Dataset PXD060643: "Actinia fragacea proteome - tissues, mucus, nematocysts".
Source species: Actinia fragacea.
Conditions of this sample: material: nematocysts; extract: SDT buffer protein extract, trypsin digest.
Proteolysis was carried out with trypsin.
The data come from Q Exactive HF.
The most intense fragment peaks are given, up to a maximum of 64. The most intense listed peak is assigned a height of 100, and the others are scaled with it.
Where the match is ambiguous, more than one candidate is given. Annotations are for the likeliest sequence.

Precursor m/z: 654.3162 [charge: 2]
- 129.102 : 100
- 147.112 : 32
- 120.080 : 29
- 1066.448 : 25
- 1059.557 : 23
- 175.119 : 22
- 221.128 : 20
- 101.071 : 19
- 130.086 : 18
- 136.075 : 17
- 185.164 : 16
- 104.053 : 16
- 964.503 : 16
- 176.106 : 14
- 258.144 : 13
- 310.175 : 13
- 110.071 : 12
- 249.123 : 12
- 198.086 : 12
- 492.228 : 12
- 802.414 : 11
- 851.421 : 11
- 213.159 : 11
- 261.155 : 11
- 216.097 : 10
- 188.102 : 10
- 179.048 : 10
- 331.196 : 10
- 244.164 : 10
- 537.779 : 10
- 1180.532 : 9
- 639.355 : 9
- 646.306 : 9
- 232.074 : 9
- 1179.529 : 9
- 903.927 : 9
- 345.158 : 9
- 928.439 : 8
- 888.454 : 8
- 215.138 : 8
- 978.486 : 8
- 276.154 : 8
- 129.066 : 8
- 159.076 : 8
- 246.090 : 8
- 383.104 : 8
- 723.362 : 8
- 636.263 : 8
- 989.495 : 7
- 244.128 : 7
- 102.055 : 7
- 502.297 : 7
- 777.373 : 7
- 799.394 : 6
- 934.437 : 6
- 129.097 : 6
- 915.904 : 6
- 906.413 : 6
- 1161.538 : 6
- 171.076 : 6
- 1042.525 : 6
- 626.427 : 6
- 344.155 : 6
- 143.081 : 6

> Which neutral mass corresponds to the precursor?
Mass (neutral) 1306.618 Da, computed as (m/z − 1.00728) × 2.

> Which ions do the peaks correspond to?
immonium E 102.055
y1-H2O 129.102
y1-NH3 130.086
y1 147.112
y2-H2O 258.144
y2 276.154
y4 492.228
y6 777.373
y7 906.413
y8 1066.448
y9 1179.529
y9 iso1 1180.532

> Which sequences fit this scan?
KLC[+57.0215]EWVSEEK (prob. 0.99)

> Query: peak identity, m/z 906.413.
The peak at m/z 906.413 is the ion y7, which here means the last 7 residues (EWVSEEK), charge 1+.